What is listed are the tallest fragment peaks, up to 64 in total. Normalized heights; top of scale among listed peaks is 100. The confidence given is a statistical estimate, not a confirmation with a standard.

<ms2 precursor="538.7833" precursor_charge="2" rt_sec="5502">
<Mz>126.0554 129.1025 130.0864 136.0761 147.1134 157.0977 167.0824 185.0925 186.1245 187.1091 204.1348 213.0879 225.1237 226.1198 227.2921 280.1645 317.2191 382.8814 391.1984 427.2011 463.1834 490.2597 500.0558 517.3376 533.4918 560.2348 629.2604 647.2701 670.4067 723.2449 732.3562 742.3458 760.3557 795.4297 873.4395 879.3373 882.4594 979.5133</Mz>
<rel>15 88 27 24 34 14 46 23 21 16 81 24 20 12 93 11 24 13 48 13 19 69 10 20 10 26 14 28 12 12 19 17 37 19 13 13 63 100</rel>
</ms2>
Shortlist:
1. PPSYDSLLGK (prob. 0.99)
PTMs: none
Chemical formula: C49H77N11O16
Mass error: -2.7 ppm
Intensity explained: 74%
Backbone bonds with an ion: 8 of 9
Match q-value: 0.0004
Specificity: one end was not made by the enzyme
Identified fragments: y1+ 147.1134 | y2+ 204.1348 | y3+ 317.2191 | y5+ 517.3376 | y7+ 795.4297 | y8+ 882.4594 | y9+ 979.5133 | y9++ 490.2597 | b5+ 560.2348 | b6+ 647.2701 | b7+ 760.3557 | b8+ 873.4395 | y1-H2O+ 129.1025 | y1-NH3+ 130.0864 | y2-H2O+ 186.1245 | y2-NH3+ 187.1091 | b4-H2O+ 427.2011 | b6-H2O+ 629.2604 | b7-H2O+ 742.3458 | a7+ 732.3562 | int PS-CO 157.0977 | int PS-H2O 167.0824 | int PS 185.0925 | int PSYD 463.1834 | Y immonium 136.0761

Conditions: The sample derives from Arabidopsis thaliana. Experimental condition: strain: Col-0; material: seedlings, 7-day-old; extract: streptavidin pull-down of biotinylated proteins, on-bead trypsin digest. The digesting enzyme was trypsin. Setup: Orbitrap Exploris 480, HCD.